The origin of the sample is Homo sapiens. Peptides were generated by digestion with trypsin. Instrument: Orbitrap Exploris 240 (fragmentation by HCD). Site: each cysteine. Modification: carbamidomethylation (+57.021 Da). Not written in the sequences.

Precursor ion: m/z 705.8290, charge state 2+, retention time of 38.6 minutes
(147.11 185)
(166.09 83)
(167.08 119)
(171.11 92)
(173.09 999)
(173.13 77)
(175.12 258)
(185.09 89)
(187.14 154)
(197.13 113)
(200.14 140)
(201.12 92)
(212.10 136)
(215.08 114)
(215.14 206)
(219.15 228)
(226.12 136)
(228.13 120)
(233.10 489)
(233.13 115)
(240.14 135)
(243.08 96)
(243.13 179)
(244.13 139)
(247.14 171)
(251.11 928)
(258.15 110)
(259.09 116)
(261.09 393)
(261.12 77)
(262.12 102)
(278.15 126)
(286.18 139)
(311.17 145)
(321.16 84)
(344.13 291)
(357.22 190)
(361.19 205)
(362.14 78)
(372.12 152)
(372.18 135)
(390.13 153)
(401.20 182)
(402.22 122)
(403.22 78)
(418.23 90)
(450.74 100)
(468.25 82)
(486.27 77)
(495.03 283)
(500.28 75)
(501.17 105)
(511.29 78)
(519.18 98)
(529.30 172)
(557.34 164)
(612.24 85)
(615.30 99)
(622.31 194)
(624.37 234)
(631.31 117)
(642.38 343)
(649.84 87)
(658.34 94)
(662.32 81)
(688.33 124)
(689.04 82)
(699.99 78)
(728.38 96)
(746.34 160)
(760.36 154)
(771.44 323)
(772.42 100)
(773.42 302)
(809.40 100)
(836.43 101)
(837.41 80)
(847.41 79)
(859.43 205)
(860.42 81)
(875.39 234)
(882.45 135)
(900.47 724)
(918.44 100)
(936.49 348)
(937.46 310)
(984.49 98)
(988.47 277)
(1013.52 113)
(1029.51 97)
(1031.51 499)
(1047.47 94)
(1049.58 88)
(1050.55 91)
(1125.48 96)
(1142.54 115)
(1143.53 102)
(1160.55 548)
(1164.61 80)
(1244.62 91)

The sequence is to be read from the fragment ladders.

The precursor is at m/z 705.8290, its charge is 2+, and its neutral mass is 1409.643 Da.

The b ladder begins at 1.007 (a proton) and is read from the N-terminus:
b2 173.09: +172.08 = a gap consistent with A + T
b3 286.18: +113.09 = L/I
b4 401.20: +115.02 = D
b5 529.30: +128.10 = K
b6 642.38: +113.08 = L/I
b8 900.47: +258.09 = a mass that would fit E + E
b9 1031.51: +131.04 = M
b10 1160.55: +129.04 = E
Difference between MH+ less water and the last b ion: 232.09 = a gap consistent with M + T

So far the sequence reads (172.08 Da)LDKL(258.09 Da)ME(232.09 Da), with masses in place of the unread parts. I and L are not distinguished.

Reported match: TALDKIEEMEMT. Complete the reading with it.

TA accounts for the 172.08 gap (calc. 172.085).
EE accounts for the 258.09 gap (calc. 258.085).
MT accounts for the 232.09 gap (calc. 232.088).
The peptide's calculated mass is 1409.642 Da.

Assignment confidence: 99%
Peak assignments: 173.09: b2, 251.11: y2, 900.47: b8, 1160.55: b10, 1031.51: b9, 233.10: y2-H2O, 642.38: b6, 624.37: b6-H2O, 357.22: int(LDK), 401.20: b4, 529.30: b5, 390.13: int(EEM), 372.12: int(EEM-H2O), 286.18: b3, 372.18: int(IEE), 882.45: b8-H2O, 1142.54: b10-H2O, 1143.53: b10-NH3, 450.74: b8 2+, 519.18: int(EEME), 1125.48: y9, 362.14: y3-H2O, 511.29: b5-H2O